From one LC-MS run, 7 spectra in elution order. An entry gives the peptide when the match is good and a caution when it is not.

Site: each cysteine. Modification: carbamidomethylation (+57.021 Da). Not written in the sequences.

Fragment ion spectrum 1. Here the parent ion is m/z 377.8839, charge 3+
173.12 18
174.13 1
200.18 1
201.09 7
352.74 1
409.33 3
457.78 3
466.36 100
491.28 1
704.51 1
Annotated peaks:
y8^2	466.36
a2	173.12
b2	201.09
y7^2	409.33
y6	704.51
y4	491.28
Potential peptides: {"SININVDTKK": 0.90}

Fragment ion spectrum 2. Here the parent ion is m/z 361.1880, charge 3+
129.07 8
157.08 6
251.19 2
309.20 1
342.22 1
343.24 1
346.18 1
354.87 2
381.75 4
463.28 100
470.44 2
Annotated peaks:
y7^2	463.28
a2 or y1-H2O	129.07
b2	157.08
y6^2	381.75
Potential peptides: {"GVYAHYMLK": 0.90}

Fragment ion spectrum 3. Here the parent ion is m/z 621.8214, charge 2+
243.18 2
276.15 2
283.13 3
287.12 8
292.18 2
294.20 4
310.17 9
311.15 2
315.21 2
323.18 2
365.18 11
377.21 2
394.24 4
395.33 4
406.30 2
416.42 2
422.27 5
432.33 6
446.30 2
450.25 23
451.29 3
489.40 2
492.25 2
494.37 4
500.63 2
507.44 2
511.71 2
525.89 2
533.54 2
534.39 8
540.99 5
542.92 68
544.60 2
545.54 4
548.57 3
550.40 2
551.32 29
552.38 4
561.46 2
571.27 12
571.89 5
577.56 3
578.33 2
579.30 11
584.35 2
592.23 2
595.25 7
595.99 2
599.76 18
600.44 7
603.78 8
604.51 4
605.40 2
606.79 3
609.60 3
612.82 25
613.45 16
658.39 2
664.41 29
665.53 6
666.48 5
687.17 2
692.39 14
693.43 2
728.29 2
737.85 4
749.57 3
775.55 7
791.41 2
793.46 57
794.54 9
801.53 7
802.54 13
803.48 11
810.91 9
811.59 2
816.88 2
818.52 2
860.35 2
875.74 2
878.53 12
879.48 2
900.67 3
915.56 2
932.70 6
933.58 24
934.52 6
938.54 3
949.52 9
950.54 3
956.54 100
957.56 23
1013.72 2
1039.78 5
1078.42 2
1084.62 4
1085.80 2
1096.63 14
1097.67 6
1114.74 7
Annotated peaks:
y8	956.54
y9^2	542.92
y7	793.46
y6	664.41
y5	551.32
prec-H2O^2	612.82
b4	450.25
y8 isotope	957.56
b10	1096.63
b6	692.39
b8	878.53
y10^2	571.27
y3	365.18
b5	579.30
y7 isotope	794.54
b9	949.52
b3	287.12
y6 isotope	665.53
b10 isotope	1097.67
b4-H2O	432.33
a4	422.27
y2	294.20
y9	1084.62
y5 isotope	552.38
y4	494.37
y8-H2O	938.54
b9 isotope	950.54
b4 isotope	451.29
b7	749.57
b8 isotope	879.48
b6 isotope	693.43
y9 isotope	1085.80
Potential peptides: {"TGKYELGEAFK": 0.99}

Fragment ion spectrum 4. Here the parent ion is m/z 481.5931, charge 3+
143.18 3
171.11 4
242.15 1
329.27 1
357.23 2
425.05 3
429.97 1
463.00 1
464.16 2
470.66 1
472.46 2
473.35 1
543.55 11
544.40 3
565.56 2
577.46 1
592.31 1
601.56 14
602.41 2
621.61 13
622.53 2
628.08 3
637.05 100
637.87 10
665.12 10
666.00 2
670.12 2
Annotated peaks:
y11^2	637.05
y10^2	601.56
y9^2	543.55
b2	171.11
a2	143.18
y11-H2O^2	628.08
y11^3	425.05
Potential peptides: {"GLADDIHYSVKPK": 0.90}

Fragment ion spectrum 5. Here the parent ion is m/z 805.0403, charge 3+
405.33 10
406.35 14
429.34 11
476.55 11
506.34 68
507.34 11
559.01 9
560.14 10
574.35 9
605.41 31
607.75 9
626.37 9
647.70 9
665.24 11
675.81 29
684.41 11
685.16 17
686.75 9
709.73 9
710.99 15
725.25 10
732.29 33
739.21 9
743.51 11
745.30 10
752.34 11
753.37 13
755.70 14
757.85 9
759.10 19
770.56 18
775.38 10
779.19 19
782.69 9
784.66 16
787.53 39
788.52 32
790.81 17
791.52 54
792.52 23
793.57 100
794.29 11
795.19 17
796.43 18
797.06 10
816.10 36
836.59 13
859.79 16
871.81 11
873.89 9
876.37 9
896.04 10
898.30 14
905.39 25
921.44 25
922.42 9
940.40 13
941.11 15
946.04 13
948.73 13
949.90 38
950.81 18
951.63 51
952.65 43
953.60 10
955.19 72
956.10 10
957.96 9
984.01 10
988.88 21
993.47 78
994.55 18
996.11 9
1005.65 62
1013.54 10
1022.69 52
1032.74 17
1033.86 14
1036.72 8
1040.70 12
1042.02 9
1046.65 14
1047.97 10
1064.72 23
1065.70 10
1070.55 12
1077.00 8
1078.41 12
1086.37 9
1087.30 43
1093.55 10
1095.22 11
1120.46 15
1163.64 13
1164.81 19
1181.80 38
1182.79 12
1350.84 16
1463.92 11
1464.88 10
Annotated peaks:
y15^2	993.47
y4	506.34
y6	791.52
y7	951.63
b13^2	732.29
y5	605.41
y6 isotope	792.52
y8	1064.72
y8-H2O or b18-H2O^2	1046.65
b11	1163.64
y13^2	871.81
y4 isotope	507.34
b8	743.51
y3	405.33
y8 isotope	1065.70
Potential peptides: {"AAVEGDEAKEYWLCWVTTER": 0.99}

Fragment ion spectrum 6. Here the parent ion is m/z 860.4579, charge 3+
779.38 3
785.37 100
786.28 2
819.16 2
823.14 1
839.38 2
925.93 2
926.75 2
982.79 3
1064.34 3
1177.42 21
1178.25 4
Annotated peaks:
y21^3	785.37
y21^2	1177.42
y19^2	1064.34
y18^2	982.79
y17^2	925.93
Potential peptides: {"LIPEYITIDIAHGHSDSVINMIK": 0.60}

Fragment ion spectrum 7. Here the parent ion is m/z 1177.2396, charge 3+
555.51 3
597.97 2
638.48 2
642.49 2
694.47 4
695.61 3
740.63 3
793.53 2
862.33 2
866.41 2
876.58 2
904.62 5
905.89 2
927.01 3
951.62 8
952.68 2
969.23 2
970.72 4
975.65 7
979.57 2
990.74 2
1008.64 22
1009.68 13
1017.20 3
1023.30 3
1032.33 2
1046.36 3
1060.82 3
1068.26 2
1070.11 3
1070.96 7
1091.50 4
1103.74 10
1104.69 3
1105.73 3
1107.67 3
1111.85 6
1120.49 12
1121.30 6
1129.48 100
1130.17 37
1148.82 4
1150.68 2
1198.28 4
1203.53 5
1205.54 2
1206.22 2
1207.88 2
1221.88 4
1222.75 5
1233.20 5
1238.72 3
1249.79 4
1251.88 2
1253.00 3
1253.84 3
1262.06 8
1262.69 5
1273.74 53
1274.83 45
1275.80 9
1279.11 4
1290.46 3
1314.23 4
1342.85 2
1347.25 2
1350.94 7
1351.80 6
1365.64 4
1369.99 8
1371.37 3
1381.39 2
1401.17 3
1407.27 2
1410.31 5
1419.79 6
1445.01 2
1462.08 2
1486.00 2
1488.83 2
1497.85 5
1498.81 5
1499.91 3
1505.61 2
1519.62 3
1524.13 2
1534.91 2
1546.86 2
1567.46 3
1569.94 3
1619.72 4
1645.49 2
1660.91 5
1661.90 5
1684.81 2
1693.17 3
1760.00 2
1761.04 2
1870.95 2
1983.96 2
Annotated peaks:
y21^2	1129.48
b12	1273.74
b12 isotope	1274.83
y10	1008.64
y10 isotope	1009.68
y21-H2O^2 or y21-NH3^2	1120.49
b10	1103.74
y9	951.62
y13	1350.94
b9	975.65
y13 isotope	1351.80
b8	904.62
y15	1660.91
y14	1497.85
y14 isotope	1498.81
y15 isotope	1661.90
y12	1221.88
y6	694.47
b10 isotope	1104.69
y19^2	1023.30
y11	1107.67
b19^2	1017.20
y7	793.53
y16 isotope	1761.04
y9 isotope	952.68
y16	1760.00
b14	1486.00
Potential peptides: {"KEDFAEALAQAVPDGIDVYFENVGGTVGDEVFK": 0.99}

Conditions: Sample origin: Staphylococcus aureus subsp. aureus str. Newman. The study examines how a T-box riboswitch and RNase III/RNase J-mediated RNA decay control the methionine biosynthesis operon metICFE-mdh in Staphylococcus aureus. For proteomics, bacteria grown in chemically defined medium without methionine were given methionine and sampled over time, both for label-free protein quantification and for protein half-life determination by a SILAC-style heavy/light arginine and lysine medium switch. Recorded for this sample: strain: Newman; material: cells; medium: chemically defined medium without methionine; treatment: methionine addition after methionine deprivation; dose: 10 mM methionine; time: 240 min after methionine addition; method: Orbitrap Elite, label-free. Cleaved with trypsin. Fragmentation was done with CID. Fragment masses are of low resolution, good to about 0.5 m/z.